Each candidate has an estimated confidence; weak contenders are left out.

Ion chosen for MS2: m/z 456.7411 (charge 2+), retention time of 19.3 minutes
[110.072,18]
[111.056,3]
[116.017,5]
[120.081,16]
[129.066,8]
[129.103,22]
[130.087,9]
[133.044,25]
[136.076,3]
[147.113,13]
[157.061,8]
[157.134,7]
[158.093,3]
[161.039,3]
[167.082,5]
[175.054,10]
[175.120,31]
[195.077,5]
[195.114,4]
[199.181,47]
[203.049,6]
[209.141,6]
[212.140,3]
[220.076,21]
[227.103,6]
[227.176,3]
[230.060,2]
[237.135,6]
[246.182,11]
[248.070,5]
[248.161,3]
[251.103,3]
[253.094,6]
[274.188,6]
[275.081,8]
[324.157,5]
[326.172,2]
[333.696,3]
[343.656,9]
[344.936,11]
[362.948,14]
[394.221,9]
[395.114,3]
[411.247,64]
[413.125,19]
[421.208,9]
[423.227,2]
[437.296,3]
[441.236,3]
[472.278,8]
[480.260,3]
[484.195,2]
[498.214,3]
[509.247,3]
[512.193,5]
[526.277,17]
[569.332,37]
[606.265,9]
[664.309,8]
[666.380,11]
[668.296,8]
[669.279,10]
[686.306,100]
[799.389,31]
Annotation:
  175.120 y1
  274.188 y2
  411.247 y3
  526.277 y4
  686.306 y5
  343.656 y5(2+)
  799.389 y6
  227.176 b2
  158.093 y1-NH3
  394.221 y3-NH3
  509.247 y4-NH3
  668.296 y5-H2O
  669.279 y5-NH3
  199.181 a2
  209.141 internal HV-CO
  237.135 internal HV
  253.094 internal DH
  413.125 internal C(cam)DH
  512.193 internal C(cam)DHV
  110.072 Imm-H
  133.044 Imm-C(cam)
What it could be: {"IIC(cam)DHVR": 0.99}
Chemical formula: C38H65N13O11S; Explained intensity: 57%; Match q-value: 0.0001; Protein: Alanine--tRNA ligase (alaS, A0A0B7GYM9); Residues: 282-288; Neutral mass: 911.468 Da; Residues whose order the peaks leave open: none

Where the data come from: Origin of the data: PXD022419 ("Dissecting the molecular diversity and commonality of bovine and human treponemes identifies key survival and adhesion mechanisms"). Sample conditions: material: cell pellet. The peptides result from digestion with trypsin. The data come from Q Exactive.